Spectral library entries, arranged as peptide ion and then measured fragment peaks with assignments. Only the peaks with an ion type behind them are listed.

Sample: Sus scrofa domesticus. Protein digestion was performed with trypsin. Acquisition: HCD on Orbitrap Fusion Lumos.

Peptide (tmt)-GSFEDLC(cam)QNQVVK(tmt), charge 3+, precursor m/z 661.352
120.0806/3 <imm. F>
133.0428/7 <imm. C(cam)>
230.1698/28 <intact tag>
243.1084/4 <int QN>
287.1913/3 <b1>
289.0960/4 <int C(cam)Q>
342.1769/1 <int NQV>
346.2285/2 <a2>
374.2235/6 <b2>
376.2755/36 <y1>
403.1389/2 <int C(cam)QN>
475.3440/45 <y2>
493.2970/5 <a3>
521.2920/11 <b3>
574.4124/17 <y3>
622.3395/5 <a4>
650.3344/14 <b4>
685.4443/4 <y4-NH3>
702.4704/4 <y4>
747.3511/5 <b5-H2O>
765.3611/100 <b5>
799.4880/2 <y5-NH3>
816.5136/3 <y5>
850.4497/5 <a6>
860.4350/1 <b6-H2O>
878.4451/18 <b6>
927.5446/1 <y6-NH3>
1010.4808/7 <a7>
1038.4751/7 <b7>
1166.5338/2 <b8>
1280.5757/1 <b9>
How sure: 99%

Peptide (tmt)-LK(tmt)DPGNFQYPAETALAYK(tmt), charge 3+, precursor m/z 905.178
120.0805/9 <imm. F>
136.0753/10 <imm. Y>
230.1695/100 <intact tag>
269.1237/3 <int PGN>
298.1390/19 <int PAE>
315.2591/7 <a1>
343.2539/10 <b1>
376.2759/43 <y1>
399.1868/7 <int PAET>
408.2735/81 <b3^2>
470.2241/6 <int PAETA>
485.3111/4 <b5^2>
485.8122/5 <b5^2 isotope>
539.3394/30 <y2>
542.3320/31 <b6^2>
610.3766/32 <y3>
615.8658/16 <b7^2>
679.8957/14 <b8^2>
680.3969/18 <b8^2 isotope>
700.5131/8 <b2>
723.4606/12 <y4>
794.4973/10 <y5>
815.5405/43 <b3>
895.5440/7 <y6>
1024.5880/3 <y7>
1083.6550/10 <b6>
1192.6771/7 <y9>
1230.7253/3 <b7>
1358.7815/3 <b8>
1359.7861/4 <b8 isotope>
How sure: 99%

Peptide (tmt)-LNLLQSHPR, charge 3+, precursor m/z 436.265
110.0712/15 <imm. H>
158.0921/5 <y1-NH3>
175.1187/14 <y1>
197.1029/3 <int SH-CO>
225.0979/6 <int SH>
230.1698/97 <intact tag>
235.1185/4 <int HP>
255.1447/16 <y2-NH3>
272.1713/23 <y2>
315.2591/9 <a1>
335.1458/6 <int QSH-H2O>
343.2540/29 <b1>
353.1565/3 <int QSH>
392.2038/2 <y3-NH3>
409.2303/5 <y3>
429.3022/12 <a2>
457.2970/100 <b2>
479.2348/1 <y4-NH3>
496.2623/16 <y4>
542.3862/28 <a3>
570.3812/28 <b3>
606.3102/4 <y5-H2O>
607.2942/10 <y5-NH3>
624.3206/15 <y5>
655.4709/2 <a4>
683.4651/5 <b4>
720.3777/1 <y6-NH3>
737.4045/4 <y6>
How sure: 99%

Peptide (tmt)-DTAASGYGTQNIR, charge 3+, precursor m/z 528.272
136.0755/78 <imm. Y>
158.0922/8 <y1-NH3>
175.1186/36 <y1>
193.0967/14 <int GY-CO>
200.1390/4 <int NI-CO>
221.0915/5 <int GY>
228.1337/5 <int NI>
230.1130/6 <int TQ>
230.1697/100 <intact tag>
243.1082/7 <int QN>
288.2025/13 <y2>
345.1969/16 <b1>
385.2190/8 <y3-NH3>
402.2455/13 <y3>
418.2496/10 <a2>
446.2448/45 <b2>
489.2867/21 <a3>
499.2718/5 <b3-H2O>
513.2769/12 <y4-NH3>
517.2818/81 <b3>
530.3039/21 <y4>
560.3247/14 <a4>
588.3188/45 <b4>
631.3519/14 <y5>
647.3558/8 <a5>
657.3398/15 <b5-H2O>
670.3622/16 <y6-H2O>
675.3503/28 <b5>
688.3727/81 <y6>
704.3774/6 <a6>
714.3607/24 <b6-H2O>
732.3716/45 <b6>
833.4272/5 <y7-H2O>
851.4345/10 <y7>
908.4564/9 <y8>
995.4879/4 <y9>
How sure: 99%